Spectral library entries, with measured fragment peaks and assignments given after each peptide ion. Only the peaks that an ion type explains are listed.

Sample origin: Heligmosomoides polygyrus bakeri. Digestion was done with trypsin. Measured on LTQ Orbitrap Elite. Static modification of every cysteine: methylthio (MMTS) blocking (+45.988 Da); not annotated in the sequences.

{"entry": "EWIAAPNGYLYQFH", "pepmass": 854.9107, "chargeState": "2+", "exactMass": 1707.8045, "moz": [136.08, 159.09, 185.13, 288.13, 298.12, 303.15, 316.13, 411.20, 429.21, 431.20, 482.24, 500.25, 569.77, 571.29, 594.27, 605.29, 707.35, 927.44, 1041.48, 1121.51, 1138.53, 1209.57, 1280.61, 1393.69], "i": [12, 8, 8, 38, 33, 9, 90, 41, 33, 13, 18, 21, 22, 10, 19, 6, 12, 10, 7, 9, 100, 23, 28, 8], "ion": ["imm(Y)", "imm(W)", "int. IA", "a2", "b2-H2O", "y2", "b2", "b3-H2O", "b3", "y3", "b4-H2O", "b4", "y9++", "b5", "y4", "y10++", "y5", "y7", "y8", "y9-NH3", "y9", "y10", "y11", "y12"]}
Confidence: 0.99

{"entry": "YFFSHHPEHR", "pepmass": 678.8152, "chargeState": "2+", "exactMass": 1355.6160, "moz": [110.07, 120.08, 136.07, 175.12, 225.10, 275.12, 283.14, 338.17, 372.17, 406.70, 441.22, 450.22, 458.21, 509.23, 514.74, 521.25, 523.75, 538.27, 545.24, 597.28, 654.30, 664.29, 669.81, 675.33, 682.30, 791.36, 819.36, 899.42, 1046.49, 1182.51], "i": [9, 10, 13, 21, 3, 3, 33, 7, 3, 15, 4, 19, 5, 3, 4, 4, 46, 100, 3, 28, 16, 9, 21, 62, 16, 21, 27, 24, 27, 5], "ion": ["imm(H)", "imm(F)", "imm(Y)", "y1", "int. SH", "int. HH", "a2", "y5++", "int. FSH", "y6++", "y3", "y7++", "b3", "int. FSHH", "y8-H2O++", "y4-NH3", "y8++", "y4", "b4", "y9++", "a5", "b5-H2O", "p-H2O++", "y5", "b5", "a6", "b6", "y7", "y8", "b9"]}
Confidence: 0.99